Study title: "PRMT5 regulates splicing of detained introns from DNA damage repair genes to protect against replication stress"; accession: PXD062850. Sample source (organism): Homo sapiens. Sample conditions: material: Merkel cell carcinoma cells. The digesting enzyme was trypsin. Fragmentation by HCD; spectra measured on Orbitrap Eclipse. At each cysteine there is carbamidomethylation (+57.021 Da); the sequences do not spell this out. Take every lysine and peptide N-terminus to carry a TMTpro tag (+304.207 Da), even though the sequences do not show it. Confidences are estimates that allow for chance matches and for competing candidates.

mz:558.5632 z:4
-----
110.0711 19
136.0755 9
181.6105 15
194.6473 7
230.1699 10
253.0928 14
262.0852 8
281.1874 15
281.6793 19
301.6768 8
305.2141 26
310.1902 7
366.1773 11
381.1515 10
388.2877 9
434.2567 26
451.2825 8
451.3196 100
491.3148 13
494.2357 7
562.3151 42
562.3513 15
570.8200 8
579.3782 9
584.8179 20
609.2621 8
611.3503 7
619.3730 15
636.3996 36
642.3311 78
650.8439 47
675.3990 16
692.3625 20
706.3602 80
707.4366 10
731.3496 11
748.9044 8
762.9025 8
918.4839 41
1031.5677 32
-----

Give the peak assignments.
451.3196 [y1+], 706.3602 [b9++], 642.3311 [b8++], 562.3151 [b2+], 918.4839 [b5+], 636.3996 [y3+], 1031.5677 [b6+], 305.2141 [whole tag], 434.2567 [b1+], 584.8179 [b7++], 110.0711 [H immonium], 281.6793 [y2-NH3++], 675.3990 [b3+], 562.3513 [y2-NH3+], 619.3730 [y3-NH3+], 253.0928 [internal HD], 366.1773 [internal DLH], 381.1515 [internal HDQ], 707.4366 [y4+], 579.3782 [y2+], 762.9025 [b10++], 494.2357 [internal QDLH], 310.1902 [y3-NH3++]

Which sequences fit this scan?
EQLQDLHDQIAGQK
Certainty: 99%

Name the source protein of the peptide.
Golgin subfamily A member 5 (GOLGA5, Q8TBA6), residues 512 to 525.